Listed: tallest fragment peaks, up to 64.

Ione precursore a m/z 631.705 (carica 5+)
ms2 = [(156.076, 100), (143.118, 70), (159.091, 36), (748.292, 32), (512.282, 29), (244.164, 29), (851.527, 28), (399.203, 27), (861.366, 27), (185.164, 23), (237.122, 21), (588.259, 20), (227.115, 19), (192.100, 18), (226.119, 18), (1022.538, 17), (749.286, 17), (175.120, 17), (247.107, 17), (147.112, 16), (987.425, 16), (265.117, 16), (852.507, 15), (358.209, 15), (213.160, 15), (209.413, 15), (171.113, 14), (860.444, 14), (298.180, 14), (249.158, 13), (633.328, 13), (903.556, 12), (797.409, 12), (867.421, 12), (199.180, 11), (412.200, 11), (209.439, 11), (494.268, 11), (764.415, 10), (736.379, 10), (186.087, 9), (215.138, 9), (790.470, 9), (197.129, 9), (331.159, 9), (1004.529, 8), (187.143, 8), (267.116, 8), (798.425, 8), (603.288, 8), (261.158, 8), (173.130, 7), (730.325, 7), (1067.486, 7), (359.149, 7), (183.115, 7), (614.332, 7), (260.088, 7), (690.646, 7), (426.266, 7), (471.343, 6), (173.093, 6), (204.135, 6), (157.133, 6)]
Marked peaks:
y6	748.292
y2	244.164
y7	861.366
y4²⁺	237.122
y5	588.259
b18-H2O²⁺	1022.538
b2-H2O	247.107
y1	147.112
b2	265.117
y3	358.209
Leading candidate: TYLISSIPLQGAFN[Deamidated]YKYTAC[Carbamidomethyl]LC[Carbamidomethyl]DDNPK as its M+1 isotope
Est. probability: 50%
Close rivals: TYLISSIPLQGAFNYKYTAC[Carbamidomethyl]LC[Carbamidomethyl]DDNPK as its M+2 isotope (20%); TYLISSIPLQ[Deamidated]GAFNYKYTAC[Carbamidomethyl]LC[Carbamidomethyl]DDNPK as its M+1 isotope (15%)
From protein: Prolactin-inducible protein (PIP, P12273)
Measured neutral mass: 3153.489 Da (M+1 peak)

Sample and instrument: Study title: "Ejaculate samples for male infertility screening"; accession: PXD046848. The analysed material came from Homo sapiens. Experimental condition: material: seminal plasma; clinical group: healthy normozoospermic fertile. Enzyme used for proteolysis: trypsin. The spectra were recorded on Q Exactive HF.